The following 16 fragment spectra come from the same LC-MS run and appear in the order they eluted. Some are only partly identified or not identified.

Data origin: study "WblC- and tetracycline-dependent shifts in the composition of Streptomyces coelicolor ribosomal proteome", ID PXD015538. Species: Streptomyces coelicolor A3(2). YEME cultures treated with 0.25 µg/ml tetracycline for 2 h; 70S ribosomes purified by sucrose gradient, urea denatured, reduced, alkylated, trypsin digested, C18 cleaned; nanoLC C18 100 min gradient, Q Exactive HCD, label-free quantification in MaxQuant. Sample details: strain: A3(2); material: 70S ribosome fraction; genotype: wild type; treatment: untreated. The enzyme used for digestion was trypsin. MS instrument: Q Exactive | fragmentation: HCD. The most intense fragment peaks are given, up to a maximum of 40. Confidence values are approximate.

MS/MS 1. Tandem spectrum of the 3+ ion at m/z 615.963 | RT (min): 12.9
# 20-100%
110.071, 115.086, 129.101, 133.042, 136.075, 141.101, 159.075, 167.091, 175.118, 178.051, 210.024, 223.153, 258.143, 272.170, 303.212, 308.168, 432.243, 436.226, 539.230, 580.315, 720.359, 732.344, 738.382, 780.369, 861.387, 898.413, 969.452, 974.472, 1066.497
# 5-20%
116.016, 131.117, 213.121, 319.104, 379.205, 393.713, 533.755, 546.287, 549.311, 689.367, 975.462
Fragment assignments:
110.071  immonium H
133.042  immonium C(cam)
136.075  immonium Y
175.118  y1
303.212  y2
319.104  int(C(cam)GT)
379.205  int(H(cam)IA)
436.226  b3
533.755  y9++
549.311  b4
580.315  y4
738.382  y6
780.369  b6
898.413  y7
969.452  y8
1066.497  y9
Proposed peptides:
- LQH(cam)IAC(cam)PAC(cam)GTYNKR | 35%
- (cam)-LQHIAC(cam)PAC(cam)GTYNKR | 30%

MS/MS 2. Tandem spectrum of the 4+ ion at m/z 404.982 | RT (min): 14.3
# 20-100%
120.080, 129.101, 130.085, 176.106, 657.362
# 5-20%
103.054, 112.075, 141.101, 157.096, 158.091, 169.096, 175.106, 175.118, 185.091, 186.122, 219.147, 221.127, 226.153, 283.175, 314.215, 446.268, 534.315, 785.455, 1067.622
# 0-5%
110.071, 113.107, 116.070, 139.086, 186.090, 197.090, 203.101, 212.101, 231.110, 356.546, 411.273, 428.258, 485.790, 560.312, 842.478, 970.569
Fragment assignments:
120.080  immonium F
158.091  y1-NH3
175.106  int(TT-CO)
175.118  y1
185.091  int(TT-H2O)
203.101  int(TT)
212.101  int(PN)
219.147  a2
226.153  int(KP)
283.175  int(PK(cam))
314.215  int(K(cam)K)
356.546  y9+++
428.258  y4-H2O
446.268  y4
485.790  y8++
534.315  y9++
560.312  y5
657.362  y6
785.455  y7
970.569  y8
1067.622  y9
Proposed peptides:
- VFTTTPK(cam)KPNSALR | 40%
- VFTTTPKK(cam)PNSALR | 35%

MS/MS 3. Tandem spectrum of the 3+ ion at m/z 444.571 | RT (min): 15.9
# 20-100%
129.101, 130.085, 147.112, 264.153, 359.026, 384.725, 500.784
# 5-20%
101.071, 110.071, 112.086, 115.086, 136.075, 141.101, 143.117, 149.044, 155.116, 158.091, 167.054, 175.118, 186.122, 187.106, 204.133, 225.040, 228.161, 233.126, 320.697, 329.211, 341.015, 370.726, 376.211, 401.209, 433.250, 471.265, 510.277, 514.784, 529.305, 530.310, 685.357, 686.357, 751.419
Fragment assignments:
112.086  immonium R-NH3
129.101  a2
158.091  y1-NH3
175.118  y1
Proposed peptides:
- VGWLALGVC(cam)AGAR picked at isotope +2 | 30%
- TADRDAAPFVLR | 5%

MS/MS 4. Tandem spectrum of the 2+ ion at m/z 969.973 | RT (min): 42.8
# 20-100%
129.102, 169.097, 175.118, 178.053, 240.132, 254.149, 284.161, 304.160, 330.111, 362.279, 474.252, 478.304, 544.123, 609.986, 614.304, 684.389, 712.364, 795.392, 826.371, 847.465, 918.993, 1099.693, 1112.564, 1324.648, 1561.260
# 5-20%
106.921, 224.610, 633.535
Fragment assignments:
175.118  y1
254.149  int(GPV)
304.160  y2
614.304  b5
826.371  b7
1112.564  y10
1324.648  y12
Proposed peptides:
- WGVRDPDLGPVQAQDER picked at isotope +1 | 90%
Protein's organism: Streptomyces coelicolor

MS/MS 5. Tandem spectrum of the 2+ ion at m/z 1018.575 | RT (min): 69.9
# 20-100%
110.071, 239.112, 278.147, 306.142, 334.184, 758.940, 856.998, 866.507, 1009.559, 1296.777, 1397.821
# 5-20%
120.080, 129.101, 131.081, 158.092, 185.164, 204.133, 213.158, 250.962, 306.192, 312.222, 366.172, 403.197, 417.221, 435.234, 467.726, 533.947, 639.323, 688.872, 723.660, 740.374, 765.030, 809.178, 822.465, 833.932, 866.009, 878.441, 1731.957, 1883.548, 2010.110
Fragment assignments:
110.071  immonium H
120.080  immonium F
131.081  a1
158.092  y1-NH3
185.164  int(IV-CO)
213.158  int(IV)
239.112  int(HT)
278.147  a2
306.142  b2
334.184  int(PVH)
403.197  b3
435.234  int(PVHT)
639.323  b5
740.374  b6
758.940  y13-H2O++
822.465  b14-H2O++
856.998  y15-H2O++
866.009  y15++
1009.559  p-H2O++
1296.777  y11
1397.821  y12
Proposed peptides:
- (cam)-TFPVHTPIVEKIELVTR | 30%

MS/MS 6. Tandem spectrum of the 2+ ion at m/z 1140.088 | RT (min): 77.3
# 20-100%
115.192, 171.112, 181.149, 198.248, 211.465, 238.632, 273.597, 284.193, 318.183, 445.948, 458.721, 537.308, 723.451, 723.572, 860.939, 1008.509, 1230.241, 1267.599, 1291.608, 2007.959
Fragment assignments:
171.112  b2
284.193  b3
537.308  y5
1008.509  y10
1291.608  y13
Proposed peptides:
- VALVLDFGTAPDAPSGETPPAPR picked at isotope +1 | 60%

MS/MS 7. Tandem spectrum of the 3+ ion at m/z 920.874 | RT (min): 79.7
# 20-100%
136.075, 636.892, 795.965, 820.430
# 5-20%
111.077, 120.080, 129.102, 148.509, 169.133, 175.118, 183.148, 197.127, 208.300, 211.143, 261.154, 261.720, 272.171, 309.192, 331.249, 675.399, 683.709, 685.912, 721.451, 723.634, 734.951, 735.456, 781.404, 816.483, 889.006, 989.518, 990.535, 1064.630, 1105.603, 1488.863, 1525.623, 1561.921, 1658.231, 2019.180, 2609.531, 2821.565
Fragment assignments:
129.102  y1-H2O
136.075  immonium Y
261.154  y2
636.892  b12++
675.399  y6
734.951  b14++
735.456  b7
816.483  b15++
Proposed peptides:
- KGPAPKRPVIIDPVYGSPLVTSLINK picked at isotope +1 | 60%

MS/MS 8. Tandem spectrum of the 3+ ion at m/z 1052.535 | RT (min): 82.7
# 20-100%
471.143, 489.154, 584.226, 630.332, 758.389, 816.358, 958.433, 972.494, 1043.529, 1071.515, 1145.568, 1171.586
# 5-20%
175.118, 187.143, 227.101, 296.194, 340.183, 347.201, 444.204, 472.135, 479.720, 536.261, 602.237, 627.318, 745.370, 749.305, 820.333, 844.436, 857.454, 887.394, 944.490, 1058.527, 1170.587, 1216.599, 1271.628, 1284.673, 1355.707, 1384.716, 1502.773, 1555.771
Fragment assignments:
175.118  y1
227.101  int(PE)
340.183  int(PEL)
347.201  y3
444.204  b8++
479.720  b9++
536.261  b10++
627.318  b12-H2O++
630.332  y5
758.389  y6
816.358  b7
857.454  y7
887.394  b8
944.490  y8
958.433  b9
1043.529  a10
1058.527  y9
1071.515  b10
1145.568  y10
1170.587  b11
1171.586  b11 13C
1216.599  y11
1271.628  b12
1384.716  b13
1555.771  y14
Proposed peptides:
- RDMGQLDAAIVTLQSPELASNSVQPWTAR picked at isotope +1 | 98%
Protein's organism: Streptomyces coelicolor

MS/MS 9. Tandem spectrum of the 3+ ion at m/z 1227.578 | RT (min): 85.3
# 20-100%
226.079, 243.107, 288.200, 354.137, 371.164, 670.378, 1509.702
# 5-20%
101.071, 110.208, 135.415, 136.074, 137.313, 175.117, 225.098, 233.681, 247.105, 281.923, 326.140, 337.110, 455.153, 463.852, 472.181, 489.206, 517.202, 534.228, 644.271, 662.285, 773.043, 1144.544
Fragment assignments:
101.071  a1
136.074  immonium Y
175.117  y1
225.098  b2-H2O
226.079  b2-NH3
243.107  b2
288.200  y2
354.137  b3-NH3
371.164  b3
517.202  b4-NH3
534.228  b4
644.271  b5-H2O
662.285  b5
670.378  y6
1144.544  y10
1509.702  y28++
Proposed peptides:
- QNQYQPMSTEDQVVSVWAGTTGKMDEVPVADIR picked at isotope +1 | 60%

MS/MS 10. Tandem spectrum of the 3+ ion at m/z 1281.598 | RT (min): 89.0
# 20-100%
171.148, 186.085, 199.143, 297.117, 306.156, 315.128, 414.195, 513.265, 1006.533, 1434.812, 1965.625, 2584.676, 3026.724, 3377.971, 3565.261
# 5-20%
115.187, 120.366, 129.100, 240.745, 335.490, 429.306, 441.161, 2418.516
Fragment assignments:
171.148  a2
199.143  b2
297.117  y5++
306.156  y2
315.128  int(EGQ)
513.265  b5
Proposed peptides:
- VVEGQVTDDVDYLTADEEDRFVIAQANAALGDDMR picked at isotope +2 | 60%

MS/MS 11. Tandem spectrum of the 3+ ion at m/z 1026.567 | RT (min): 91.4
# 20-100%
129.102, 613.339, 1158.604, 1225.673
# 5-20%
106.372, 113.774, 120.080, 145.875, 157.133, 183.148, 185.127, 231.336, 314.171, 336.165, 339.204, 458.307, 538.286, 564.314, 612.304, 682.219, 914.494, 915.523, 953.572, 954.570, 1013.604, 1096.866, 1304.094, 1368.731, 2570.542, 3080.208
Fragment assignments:
120.080  immonium F
157.133  int(LA-CO)
185.127  int(LA)
458.307  y4
538.286  b5-H2O
613.339  b6
914.494  b9
1013.604  y10
1158.604  b11
1225.673  y12
1368.731  b13
Proposed peptides:
- KLAQN(deam)GVTTPFPIQAATIPDALAGKDILGR | 55%

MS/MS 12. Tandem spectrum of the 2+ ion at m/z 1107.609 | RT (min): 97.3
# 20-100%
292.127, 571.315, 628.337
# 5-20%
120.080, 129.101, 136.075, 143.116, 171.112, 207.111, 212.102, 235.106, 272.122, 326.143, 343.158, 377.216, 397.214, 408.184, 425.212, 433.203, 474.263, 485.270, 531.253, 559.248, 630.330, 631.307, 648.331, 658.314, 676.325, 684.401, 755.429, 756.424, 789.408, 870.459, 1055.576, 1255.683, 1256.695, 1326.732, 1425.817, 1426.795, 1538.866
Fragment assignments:
129.101  y1-H2O
136.075  immonium Y
143.116  int(GI-CO)
171.112  int(GI)
207.111  a2
212.102  int(PGG)
235.106  b2
272.122  int(GDV)
292.127  b3
326.143  int(PGGN)
343.158  int(GIGD)
425.212  int(PGGNV)
474.263  y5
485.270  int(K(cam)DAI)
559.248  b6-H2O
571.315  y6
648.331  a7
658.314  b7-H2O
676.325  b7
684.401  y7
755.429  y8
789.408  b8
870.459  y9
1055.576  y10
1255.683  y12
1326.732  y13
1538.866  y15
Proposed peptides:
- YAGIGDVIVATVK(cam)DAIPGGNVK | 70%

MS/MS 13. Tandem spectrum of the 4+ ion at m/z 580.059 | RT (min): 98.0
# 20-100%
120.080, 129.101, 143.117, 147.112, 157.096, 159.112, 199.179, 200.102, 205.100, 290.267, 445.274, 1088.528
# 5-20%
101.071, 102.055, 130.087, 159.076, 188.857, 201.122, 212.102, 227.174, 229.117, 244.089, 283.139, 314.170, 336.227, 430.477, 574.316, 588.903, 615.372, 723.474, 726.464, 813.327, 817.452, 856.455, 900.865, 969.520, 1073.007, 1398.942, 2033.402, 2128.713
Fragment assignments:
102.055  immonium E
129.101  y1-H2O
130.087  y1-NH3
147.112  y1
159.112  y3++
200.102  int(GAA)
205.100  a2
445.274  y5
615.372  y7
1088.528  b9
Proposed peptides:
- TMTERLLNELLDASNGLGAAVK picked at isotope +1 | 60%

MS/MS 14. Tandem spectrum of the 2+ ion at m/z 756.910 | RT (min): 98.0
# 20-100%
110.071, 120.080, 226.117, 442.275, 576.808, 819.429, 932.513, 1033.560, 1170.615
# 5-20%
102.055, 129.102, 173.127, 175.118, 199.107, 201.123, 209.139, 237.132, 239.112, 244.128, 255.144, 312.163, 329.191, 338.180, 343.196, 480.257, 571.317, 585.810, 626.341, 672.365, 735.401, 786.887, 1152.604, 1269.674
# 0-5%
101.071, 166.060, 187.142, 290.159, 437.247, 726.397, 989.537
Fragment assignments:
102.055  immonium E
110.071  immonium H
120.080  immonium F
175.118  y1
209.139  int(VH-CO)
226.117  b2-H2O
237.132  int(VH)
239.112  int(HT)
244.128  b2
255.144  y2-NH3
312.163  y3-NH3
329.191  y3
338.180  int(VHT)
343.196  b3
442.275  y4
480.257  b4
571.317  y5
576.808  y10-H2O++
585.810  y10++
626.341  y11-H2O++
672.365  y6
819.429  y7
932.513  y8
1033.560  y9
1152.604  y10-H2O
1170.615  y10
1269.674  y11
Proposed peptides:
- (carb)-SIVHTLFTEIGPR | 90%
Protein's organism: Streptomyces coelicolor

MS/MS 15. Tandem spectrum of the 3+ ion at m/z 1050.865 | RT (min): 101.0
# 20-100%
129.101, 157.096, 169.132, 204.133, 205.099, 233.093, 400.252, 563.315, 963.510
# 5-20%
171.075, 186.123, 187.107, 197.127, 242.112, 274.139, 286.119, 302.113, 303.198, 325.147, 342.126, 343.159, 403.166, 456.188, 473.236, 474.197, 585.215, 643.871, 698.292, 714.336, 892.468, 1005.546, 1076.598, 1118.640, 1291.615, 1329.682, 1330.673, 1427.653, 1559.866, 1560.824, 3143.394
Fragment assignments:
129.101  y1-H2O
157.096  int(VG)
169.132  int(PV-CO)
186.123  y2-H2O
187.107  y2-NH3
197.127  int(PV)
204.133  y2
205.099  a2
233.093  b2
302.113  b3-H2O
303.198  y3
342.126  int(PED)
400.252  y4
403.166  b4-H2O
473.236  int(PFLD)
474.197  b5-H2O
563.315  y5
698.292  int(PEDENL)
892.468  y8
1005.546  y9
1118.640  y10
1329.682  y23++
Proposed peptides:
- TMSTAPEDENLKPFLDELLLSELYPVGK picked at isotope +1 | 90%
Protein's organism: Streptomyces coelicolor

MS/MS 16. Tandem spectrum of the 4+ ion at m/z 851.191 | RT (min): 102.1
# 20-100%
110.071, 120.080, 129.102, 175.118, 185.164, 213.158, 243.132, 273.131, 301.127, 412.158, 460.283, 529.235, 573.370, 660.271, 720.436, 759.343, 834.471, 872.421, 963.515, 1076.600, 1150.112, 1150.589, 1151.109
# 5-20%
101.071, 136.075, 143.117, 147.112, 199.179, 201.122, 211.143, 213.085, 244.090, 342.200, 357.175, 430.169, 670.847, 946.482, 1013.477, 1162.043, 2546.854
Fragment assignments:
110.071  immonium H
120.080  immonium F
136.075  immonium Y
175.118  y1
185.164  int(VI-CO)
201.122  int(LS)
211.143  int(PL)
213.085  int(DP)
213.158  int(VI)
243.132  int(LE)
244.090  int(EN)
273.131  a2
301.127  b2
342.200  int(ILD)
357.175  int(IEN)
412.158  b3-H2O
430.169  b3
460.283  y4
529.235  b4
573.370  y5
660.271  b5
720.436  y6
759.343  b6
834.471  y7
872.421  b7
946.482  y8-NH3
963.515  y8
1013.477  b17++
1076.600  y9
1150.112  y20++
Proposed peptides:
- HYEVMVILDPDLEERSVSPLIENFLSVVR picked at isotope +3 | 99%
Protein's organism: Streptomyces coelicolor